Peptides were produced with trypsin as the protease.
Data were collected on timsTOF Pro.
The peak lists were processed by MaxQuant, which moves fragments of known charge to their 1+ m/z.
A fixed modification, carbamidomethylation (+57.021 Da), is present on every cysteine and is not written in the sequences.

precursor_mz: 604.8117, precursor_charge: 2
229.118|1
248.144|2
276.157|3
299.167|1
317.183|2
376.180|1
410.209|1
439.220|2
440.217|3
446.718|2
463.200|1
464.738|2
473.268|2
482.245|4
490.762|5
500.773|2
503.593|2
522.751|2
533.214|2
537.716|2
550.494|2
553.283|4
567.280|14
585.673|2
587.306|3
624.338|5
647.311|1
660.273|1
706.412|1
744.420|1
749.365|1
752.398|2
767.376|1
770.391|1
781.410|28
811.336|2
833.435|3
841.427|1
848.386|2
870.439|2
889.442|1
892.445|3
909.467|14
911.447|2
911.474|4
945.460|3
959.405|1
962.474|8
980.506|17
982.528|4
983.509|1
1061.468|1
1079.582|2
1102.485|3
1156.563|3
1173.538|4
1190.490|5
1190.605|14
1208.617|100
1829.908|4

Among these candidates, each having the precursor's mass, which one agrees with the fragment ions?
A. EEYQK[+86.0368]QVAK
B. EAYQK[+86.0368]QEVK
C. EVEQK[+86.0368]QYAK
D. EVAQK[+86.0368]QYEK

The answer is D. b and y ions matched: 1 for A, 1 for B, 4 for C and 10 for D.

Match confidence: 90%
Ion assignments: 229.12 b(2), 276.16 y(2), 410.21 b(4)-18, 439.22 y(3), 446.72 y(6)-17^2, 482.25 y(7)-17^2, 490.76 y(7)^2, 522.75 b(8)-18^2, 567.28 y(4), 624.34 b(5)-18, 752.40 b(6)-18, 770.39 b(6), 781.41 y(5), 892.45 y(6)-17, 909.47 y(6), 980.51 y(7), 1079.58 y(8), 1208.62 precursor